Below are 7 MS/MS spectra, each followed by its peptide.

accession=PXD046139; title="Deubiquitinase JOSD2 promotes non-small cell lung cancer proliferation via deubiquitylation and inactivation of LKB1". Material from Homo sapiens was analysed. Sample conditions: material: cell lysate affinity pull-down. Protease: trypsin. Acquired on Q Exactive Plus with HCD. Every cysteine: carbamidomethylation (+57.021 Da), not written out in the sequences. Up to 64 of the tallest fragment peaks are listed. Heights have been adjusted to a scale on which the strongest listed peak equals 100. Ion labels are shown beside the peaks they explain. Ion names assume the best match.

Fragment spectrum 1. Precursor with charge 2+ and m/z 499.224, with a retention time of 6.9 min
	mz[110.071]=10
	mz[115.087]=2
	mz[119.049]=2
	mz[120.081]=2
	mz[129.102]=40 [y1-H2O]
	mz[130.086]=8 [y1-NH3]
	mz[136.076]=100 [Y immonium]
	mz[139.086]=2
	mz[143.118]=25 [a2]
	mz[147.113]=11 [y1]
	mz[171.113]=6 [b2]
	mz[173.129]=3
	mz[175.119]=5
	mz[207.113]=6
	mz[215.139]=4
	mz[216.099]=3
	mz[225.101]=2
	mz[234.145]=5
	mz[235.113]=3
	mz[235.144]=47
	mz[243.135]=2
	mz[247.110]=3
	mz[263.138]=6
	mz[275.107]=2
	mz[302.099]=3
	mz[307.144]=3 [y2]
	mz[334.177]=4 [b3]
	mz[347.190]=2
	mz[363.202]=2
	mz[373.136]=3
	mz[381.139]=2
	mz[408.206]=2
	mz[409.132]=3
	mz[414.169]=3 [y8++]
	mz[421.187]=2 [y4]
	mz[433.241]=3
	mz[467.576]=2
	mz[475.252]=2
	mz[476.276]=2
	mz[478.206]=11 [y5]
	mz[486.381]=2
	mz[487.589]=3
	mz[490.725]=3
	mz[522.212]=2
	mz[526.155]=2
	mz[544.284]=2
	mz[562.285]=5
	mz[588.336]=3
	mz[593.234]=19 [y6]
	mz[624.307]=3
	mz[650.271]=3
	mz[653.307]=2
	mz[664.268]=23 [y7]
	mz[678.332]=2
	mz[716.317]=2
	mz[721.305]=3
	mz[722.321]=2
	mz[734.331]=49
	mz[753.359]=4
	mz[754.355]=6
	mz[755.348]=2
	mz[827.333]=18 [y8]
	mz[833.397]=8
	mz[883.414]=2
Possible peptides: {"GLYADGGGCK": "very strong, 99%"}
Elemental formula: C41H64N12O15S
Calculated mass: 996.4335 Da
Explained intensity: 53%
Bond coverage: 7 of 9
From protein: Zinc finger CCHC domain-containing protein 9 (ZCCHC9, Q8N567)
Residues: 205-214
Neutral mass: 996.433 Da

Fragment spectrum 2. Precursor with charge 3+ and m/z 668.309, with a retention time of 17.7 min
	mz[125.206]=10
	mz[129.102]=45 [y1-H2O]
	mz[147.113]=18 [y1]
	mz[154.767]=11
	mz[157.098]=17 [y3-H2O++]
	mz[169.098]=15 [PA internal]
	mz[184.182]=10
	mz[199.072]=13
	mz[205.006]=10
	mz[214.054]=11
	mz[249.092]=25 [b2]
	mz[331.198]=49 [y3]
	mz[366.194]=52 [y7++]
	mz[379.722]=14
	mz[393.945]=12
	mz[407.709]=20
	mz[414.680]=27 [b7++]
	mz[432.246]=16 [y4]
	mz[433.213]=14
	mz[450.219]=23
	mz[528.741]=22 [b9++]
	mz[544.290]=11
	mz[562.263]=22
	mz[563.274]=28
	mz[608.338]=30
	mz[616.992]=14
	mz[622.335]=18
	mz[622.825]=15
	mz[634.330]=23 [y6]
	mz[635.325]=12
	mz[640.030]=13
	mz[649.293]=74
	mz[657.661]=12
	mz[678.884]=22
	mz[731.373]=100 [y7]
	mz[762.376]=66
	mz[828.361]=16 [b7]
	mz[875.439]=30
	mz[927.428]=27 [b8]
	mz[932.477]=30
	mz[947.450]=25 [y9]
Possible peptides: {"TM(ox)IVHDDVESEPAMTPSK": "very strong, 99%"}
Elemental formula: C83H135N21O32S2
Calculated mass: 2001.9023 Da
Explained intensity: 47%
Bond coverage: 9 of 17
From protein: Mitogen-activated protein kinase kinase kinase kinase 4 (MAP4K4, O95819)
Residues: 814-831
Neutral mass: 2001.905 Da

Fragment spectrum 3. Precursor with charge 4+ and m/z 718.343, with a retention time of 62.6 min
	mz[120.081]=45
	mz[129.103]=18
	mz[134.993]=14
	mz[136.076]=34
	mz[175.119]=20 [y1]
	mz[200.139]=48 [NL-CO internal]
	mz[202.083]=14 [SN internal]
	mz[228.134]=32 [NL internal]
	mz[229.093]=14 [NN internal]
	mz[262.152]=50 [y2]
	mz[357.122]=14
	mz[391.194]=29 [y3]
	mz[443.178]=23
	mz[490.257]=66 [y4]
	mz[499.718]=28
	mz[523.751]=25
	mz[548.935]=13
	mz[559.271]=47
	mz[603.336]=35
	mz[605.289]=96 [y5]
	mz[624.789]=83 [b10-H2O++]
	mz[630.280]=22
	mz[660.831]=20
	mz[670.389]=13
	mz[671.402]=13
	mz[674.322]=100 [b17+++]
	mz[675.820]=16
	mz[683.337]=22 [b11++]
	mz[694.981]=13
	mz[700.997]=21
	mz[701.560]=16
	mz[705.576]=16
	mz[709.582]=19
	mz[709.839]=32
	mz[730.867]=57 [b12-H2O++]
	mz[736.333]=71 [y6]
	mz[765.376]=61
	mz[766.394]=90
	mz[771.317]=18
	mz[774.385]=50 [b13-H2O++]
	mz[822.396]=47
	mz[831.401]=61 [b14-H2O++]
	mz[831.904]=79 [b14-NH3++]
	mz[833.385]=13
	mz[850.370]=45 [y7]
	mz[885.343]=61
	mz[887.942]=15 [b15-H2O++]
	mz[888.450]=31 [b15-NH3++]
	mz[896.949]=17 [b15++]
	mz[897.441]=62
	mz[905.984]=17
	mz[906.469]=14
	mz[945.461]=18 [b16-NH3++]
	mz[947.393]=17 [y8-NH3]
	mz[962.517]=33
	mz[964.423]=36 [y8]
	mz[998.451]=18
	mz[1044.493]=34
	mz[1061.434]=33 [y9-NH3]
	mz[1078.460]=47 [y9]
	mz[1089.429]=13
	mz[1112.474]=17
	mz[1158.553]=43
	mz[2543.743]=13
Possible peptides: {"WGDWRPHLAM(ox)VLSNLNNNMDVESR": "strong, 90%"}
Elemental formula: C123H188N38O38S2
Calculated mass: 2869.3388 Da
Explained intensity: 52%
Bond coverage: 10 of 23
From protein: Protein transport protein Sec16A (SEC16A, O15027)
Residues: 1698-1721
Neutral mass: 2869.343 Da

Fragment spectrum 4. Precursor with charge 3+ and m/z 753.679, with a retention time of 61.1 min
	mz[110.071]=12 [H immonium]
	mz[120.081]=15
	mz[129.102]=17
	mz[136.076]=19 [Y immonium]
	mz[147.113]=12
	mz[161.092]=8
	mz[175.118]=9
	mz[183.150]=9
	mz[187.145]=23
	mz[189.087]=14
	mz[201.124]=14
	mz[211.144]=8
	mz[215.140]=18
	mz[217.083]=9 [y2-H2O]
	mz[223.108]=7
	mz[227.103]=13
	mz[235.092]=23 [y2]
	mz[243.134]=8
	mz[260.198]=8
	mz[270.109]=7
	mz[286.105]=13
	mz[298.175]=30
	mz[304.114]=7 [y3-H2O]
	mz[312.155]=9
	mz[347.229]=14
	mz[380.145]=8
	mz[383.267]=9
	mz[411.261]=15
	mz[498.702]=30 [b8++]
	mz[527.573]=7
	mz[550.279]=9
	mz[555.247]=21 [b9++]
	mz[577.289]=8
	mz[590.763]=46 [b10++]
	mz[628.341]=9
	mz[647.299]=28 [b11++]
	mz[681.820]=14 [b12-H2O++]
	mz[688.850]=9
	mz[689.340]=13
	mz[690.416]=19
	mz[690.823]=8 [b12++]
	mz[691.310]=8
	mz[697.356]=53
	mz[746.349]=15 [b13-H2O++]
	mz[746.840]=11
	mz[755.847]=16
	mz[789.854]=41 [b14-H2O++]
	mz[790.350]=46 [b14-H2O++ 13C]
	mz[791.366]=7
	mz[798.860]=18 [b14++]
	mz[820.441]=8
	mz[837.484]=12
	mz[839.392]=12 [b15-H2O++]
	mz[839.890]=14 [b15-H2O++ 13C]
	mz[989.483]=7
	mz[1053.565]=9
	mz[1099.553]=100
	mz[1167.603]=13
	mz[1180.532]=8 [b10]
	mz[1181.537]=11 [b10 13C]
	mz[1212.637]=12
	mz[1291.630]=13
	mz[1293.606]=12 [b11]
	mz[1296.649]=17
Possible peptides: {"HGAEHYWDLALSESVLESTD": "strong, 90%"}
Elemental formula: C99H143N25O36
Calculated mass: 2258.0128 Da
Explained intensity: 38%
Bond coverage: 7 of 19
From protein: U4/U6 small nuclear ribonucleoprotein Prp3 (PRPF3, O43395)
Residues: 664-683
Neutral mass: 2258.015 Da

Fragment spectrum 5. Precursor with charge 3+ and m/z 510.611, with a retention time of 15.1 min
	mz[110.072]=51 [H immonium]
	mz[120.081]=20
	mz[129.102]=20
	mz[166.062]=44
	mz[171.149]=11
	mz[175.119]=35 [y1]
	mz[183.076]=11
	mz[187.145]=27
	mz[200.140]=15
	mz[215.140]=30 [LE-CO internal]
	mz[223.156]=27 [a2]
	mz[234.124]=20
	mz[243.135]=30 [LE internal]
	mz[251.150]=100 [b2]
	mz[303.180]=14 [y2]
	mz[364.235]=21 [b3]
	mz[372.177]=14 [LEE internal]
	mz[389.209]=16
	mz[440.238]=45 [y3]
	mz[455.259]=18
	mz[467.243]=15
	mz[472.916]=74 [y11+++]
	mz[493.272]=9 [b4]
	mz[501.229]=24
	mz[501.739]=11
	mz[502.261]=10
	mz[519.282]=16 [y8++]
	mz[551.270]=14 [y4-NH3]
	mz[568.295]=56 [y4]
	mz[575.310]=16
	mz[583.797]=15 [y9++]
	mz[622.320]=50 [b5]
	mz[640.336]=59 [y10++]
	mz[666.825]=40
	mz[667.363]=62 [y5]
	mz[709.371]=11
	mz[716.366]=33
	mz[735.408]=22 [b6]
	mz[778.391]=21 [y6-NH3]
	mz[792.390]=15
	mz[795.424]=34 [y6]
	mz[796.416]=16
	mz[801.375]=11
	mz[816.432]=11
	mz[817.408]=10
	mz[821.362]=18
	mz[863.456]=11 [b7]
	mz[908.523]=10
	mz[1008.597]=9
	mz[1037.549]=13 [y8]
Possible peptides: {"IHLEEIQVQHQR": "very strong, 99%"}
Elemental formula: C66H108N22O20
Calculated mass: 1528.8110 Da
Explained intensity: 64%
Bond coverage: 11 of 11
From protein: Coiled-coil domain-containing protein 77 (CCDC77, Q9BR77)
Residues: 252-263
Neutral mass: 1528.811 Da

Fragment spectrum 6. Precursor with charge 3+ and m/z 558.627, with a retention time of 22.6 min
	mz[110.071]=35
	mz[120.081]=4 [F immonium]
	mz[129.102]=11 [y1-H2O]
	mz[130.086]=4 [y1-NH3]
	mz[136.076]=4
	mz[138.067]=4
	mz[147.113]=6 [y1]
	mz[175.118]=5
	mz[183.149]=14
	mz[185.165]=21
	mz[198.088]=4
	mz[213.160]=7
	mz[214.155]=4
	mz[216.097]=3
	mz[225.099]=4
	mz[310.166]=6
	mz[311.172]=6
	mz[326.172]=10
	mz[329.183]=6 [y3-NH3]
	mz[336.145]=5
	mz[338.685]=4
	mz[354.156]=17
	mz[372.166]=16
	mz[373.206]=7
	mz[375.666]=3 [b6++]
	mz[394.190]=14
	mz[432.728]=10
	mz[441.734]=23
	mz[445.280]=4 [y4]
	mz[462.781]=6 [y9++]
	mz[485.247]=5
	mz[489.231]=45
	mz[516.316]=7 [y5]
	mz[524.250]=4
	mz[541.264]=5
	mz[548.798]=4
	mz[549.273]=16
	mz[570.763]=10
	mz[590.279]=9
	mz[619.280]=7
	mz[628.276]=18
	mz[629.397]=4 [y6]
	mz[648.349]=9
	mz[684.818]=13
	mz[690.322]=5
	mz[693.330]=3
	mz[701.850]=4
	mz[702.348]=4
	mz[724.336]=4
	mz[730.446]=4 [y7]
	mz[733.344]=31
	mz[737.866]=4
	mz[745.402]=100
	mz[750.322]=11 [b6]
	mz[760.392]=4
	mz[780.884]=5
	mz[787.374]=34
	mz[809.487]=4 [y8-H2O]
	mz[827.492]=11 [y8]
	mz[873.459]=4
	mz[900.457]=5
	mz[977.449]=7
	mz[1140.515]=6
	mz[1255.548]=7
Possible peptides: {"KFECQGPPTLAVQAK": "strong, 90%"}
Elemental formula: C74H120N20O22S
Calculated mass: 1672.8607 Da
Explained intensity: 12%
Bond coverage: 7 of 14
From protein: Slit homolog 1 protein (SLIT1, O75093)
Residues: 911-925
Neutral mass: 1672.859 Da

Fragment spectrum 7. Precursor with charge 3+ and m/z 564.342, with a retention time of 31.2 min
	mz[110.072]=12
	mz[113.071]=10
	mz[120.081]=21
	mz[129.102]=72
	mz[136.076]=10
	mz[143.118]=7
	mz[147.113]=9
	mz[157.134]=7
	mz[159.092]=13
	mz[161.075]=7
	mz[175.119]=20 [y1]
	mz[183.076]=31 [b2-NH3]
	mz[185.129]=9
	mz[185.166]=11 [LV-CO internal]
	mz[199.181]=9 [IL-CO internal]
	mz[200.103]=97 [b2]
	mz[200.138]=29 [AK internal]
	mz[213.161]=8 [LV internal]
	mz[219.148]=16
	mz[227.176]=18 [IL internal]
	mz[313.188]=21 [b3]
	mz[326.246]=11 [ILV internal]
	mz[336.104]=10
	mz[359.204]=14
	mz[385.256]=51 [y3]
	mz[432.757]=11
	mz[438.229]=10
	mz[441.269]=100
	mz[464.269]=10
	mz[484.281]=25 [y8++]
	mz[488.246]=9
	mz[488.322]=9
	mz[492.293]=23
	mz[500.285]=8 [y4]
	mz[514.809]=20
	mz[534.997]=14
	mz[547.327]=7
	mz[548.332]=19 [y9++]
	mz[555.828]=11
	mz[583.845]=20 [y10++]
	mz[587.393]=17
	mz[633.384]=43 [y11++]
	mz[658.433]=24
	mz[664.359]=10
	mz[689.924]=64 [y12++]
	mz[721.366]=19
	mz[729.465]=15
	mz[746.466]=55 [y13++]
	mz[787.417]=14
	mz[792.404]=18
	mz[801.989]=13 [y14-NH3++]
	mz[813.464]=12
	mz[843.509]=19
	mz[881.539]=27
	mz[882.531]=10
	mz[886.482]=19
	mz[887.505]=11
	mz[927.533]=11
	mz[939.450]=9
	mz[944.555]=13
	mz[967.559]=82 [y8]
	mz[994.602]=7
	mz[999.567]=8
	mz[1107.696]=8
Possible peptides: {"AQILVAKPELKDPIR": "strong, 90%"}
Elemental formula: C77H135N21O21
Calculated mass: 1690.0141 Da
Explained intensity: 47%
Bond coverage: 9 of 14
From protein: Chromobox protein homolog 2 (CBX2, Q14781)
Residues: 147-161
Neutral mass: 1690.004 Da